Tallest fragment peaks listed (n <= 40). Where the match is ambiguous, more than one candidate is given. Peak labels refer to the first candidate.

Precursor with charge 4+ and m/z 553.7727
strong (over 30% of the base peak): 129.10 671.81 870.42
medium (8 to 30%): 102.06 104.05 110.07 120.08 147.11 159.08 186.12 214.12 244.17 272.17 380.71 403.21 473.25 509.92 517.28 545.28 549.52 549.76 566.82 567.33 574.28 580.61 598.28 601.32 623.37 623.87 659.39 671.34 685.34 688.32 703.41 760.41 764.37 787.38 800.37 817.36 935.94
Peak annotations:
m/z 102.06: immonium E
m/z 104.05: immonium M
m/z 120.08: immonium F
m/z 186.12: GK internal
m/z 214.12: NV internal
m/z 272.17: y2
m/z 403.21: y3
m/z 509.92: y13 3+
m/z 545.28: PDGKF internal
m/z 549.52: precursor-NH3 4+
m/z 574.28: y5
m/z 580.61: y15 3+
m/z 598.28: y10 2+
m/z 671.81: y11 2+
m/z 685.34: b6
m/z 688.32: y6
m/z 764.37: y13 2+
m/z 817.36: y7
m/z 870.42: y15 2+
m/z 935.94: y16 2+
Best candidate: KNVMPDGKFSYKENGNMPR (confidence 99%)
Mods: none
Mass error: +2.3 ppm
Matched intensity: 50%
Cleavages seen: 10 of 18
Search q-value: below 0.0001
Observed mass: 2211.062 Da

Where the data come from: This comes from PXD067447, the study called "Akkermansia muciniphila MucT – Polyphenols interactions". Species sampled: Akkermansia muciniphila ATCC BAA-835. Experimental condition: strain: MucT (ATCC BAA-835); material: cells; medium: basal medium; treatment: vehicle control; time: 21 h. Peptides were produced with trypsin as the protease. Instrument: Orbitrap Exploris 480 (fragmentation by HCD).